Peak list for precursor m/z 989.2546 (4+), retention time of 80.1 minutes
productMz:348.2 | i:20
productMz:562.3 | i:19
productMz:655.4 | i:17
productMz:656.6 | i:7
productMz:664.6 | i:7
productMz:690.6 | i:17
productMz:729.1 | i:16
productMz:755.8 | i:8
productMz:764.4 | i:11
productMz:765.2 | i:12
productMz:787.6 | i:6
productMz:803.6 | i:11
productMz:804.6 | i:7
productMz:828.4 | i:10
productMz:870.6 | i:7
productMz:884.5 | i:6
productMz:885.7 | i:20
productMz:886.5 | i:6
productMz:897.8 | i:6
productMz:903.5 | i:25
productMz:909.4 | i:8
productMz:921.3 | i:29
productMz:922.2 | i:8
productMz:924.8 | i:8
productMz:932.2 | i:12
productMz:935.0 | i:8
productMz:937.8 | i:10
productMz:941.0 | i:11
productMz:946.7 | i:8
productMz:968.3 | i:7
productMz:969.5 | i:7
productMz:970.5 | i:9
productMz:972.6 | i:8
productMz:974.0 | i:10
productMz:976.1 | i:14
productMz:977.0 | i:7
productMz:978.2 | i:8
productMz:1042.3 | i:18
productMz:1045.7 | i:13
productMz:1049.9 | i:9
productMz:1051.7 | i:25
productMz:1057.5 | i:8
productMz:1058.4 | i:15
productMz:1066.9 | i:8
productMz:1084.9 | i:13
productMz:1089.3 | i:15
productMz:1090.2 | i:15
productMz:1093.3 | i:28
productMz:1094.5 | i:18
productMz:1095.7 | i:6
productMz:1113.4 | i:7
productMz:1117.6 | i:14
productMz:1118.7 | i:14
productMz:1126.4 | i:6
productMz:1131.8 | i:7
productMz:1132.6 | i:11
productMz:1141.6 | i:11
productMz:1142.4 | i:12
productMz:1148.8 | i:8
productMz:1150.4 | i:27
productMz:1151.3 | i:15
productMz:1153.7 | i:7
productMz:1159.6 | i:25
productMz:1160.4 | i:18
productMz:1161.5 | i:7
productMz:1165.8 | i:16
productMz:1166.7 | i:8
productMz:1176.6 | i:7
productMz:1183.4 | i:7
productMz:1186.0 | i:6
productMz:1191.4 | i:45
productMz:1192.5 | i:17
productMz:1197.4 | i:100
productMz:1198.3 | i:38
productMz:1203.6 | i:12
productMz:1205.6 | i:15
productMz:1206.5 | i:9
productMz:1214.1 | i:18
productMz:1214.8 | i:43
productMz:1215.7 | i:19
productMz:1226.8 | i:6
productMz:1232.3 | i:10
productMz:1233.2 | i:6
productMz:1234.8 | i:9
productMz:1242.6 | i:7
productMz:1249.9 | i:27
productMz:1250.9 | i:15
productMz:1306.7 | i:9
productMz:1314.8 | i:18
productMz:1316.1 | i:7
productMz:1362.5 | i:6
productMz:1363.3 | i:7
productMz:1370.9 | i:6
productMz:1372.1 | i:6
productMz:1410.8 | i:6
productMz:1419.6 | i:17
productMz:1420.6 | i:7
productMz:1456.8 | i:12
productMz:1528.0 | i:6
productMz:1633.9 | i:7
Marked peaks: 348.2 is y_3 | 562.3 is y_5 | 690.6 is y_6 | 803.6 is y_7 | 1117.6 is y_10 | 787.6 is y_14^2 | 1093.3 is y_20^2 | 1150.4 is y_21^2 | 1214.1 is y_22^2 | 1249.9 is y_23^2 | 1370.9 is y_25^2 | 655.4 is b_7 | 870.6 is b_9 | 1456.8 is b_14 | 1528.0 is b_15 | 921.3 is b_18^2 | 1191.4 is b_23^2 | 1234.8 is b_24^2 | 1419.6 is b_27^2 | 1197.4 is b_12-NH3 | 976.1 is b_19-H2O^2 | 1132.6 is b_22-H2O^2 | 804.6 is y_7 isotope | 1198.3 is b_12-NH3 isotope
Call: GQVGALESQQSELEAQNAQLEAVSQQLGQEIQTLSNK, 90%
Mass error: +7.1 ppm
Matched intensity: 38%
Cleavages seen: 15 of 36
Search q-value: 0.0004
Observed mass: 3952.989 Da

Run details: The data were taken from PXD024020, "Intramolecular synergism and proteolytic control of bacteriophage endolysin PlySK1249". Organisms in this study: Streptococcus agalactiae FSL S3-026 and Streptococcus dysgalactiae subsp. equisimilis SK1249. The proteins underwent trypsin digestion. MS2 resolution: low (0.5 m/z tolerance).